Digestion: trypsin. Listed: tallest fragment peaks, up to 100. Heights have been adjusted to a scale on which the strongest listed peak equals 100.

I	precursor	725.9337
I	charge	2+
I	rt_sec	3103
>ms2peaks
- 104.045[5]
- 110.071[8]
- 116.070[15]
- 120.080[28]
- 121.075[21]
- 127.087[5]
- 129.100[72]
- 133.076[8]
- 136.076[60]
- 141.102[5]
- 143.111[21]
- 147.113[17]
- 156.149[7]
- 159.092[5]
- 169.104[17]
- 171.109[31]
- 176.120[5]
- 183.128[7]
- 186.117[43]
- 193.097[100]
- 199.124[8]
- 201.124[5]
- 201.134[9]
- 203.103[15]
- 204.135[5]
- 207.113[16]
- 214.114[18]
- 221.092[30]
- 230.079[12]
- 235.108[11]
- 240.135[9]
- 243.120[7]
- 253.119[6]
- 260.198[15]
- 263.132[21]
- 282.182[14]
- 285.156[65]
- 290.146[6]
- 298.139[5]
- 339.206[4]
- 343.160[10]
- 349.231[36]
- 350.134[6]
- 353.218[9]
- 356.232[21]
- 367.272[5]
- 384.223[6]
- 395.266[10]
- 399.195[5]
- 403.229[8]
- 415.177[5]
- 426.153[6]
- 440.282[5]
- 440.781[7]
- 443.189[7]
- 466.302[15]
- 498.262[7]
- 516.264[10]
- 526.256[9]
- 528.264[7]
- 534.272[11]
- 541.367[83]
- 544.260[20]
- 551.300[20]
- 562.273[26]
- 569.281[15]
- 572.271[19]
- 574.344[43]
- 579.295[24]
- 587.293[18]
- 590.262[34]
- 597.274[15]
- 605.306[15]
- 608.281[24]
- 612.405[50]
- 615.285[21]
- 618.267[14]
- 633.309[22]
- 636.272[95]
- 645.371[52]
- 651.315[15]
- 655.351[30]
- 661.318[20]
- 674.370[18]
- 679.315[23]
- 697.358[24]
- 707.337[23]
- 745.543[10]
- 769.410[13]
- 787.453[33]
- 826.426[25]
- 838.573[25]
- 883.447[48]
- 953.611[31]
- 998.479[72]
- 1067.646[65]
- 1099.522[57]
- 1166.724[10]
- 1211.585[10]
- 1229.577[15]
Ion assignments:
- 147.113: y1
- 260.198: y2
- 285.156: b3
- 356.232: a4
- 384.223: b4
- 498.262: b5
- 541.367: y5
- 612.405: y6
- 838.573: y8
- 953.611: y9
- 1067.646: y10
- 1166.724: y11
Candidates:
- VANVNDIIAPALIK (99%)
Molecular formula: C66H115N17O19
Error: -1.8 ppm
Intensity explained: 18%
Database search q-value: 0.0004
Order not shown by the fragments: V1-N3, P10-L12